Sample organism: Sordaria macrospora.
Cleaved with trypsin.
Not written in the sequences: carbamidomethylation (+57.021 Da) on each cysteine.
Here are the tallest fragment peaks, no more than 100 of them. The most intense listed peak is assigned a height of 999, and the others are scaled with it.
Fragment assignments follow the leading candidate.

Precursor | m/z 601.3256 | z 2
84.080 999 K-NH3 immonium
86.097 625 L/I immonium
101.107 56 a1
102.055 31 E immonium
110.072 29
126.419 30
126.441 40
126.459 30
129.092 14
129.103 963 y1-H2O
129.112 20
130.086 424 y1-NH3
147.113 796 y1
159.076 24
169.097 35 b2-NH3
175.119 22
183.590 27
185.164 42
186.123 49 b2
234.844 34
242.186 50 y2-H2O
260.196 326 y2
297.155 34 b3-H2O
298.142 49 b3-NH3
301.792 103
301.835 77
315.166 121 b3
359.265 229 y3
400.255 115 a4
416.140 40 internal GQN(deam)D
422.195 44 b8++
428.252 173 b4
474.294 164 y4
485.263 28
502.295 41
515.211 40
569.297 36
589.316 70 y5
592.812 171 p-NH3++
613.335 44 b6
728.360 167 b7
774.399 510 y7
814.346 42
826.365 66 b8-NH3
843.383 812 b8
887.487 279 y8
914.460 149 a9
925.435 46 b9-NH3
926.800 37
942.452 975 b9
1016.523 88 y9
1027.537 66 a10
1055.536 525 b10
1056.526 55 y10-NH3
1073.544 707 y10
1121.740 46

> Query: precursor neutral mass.
1200.637 Da, calculated as (m/z − 1.00728) × 2.

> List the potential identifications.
{"KGELGQN(deam)DVIK": "99%"}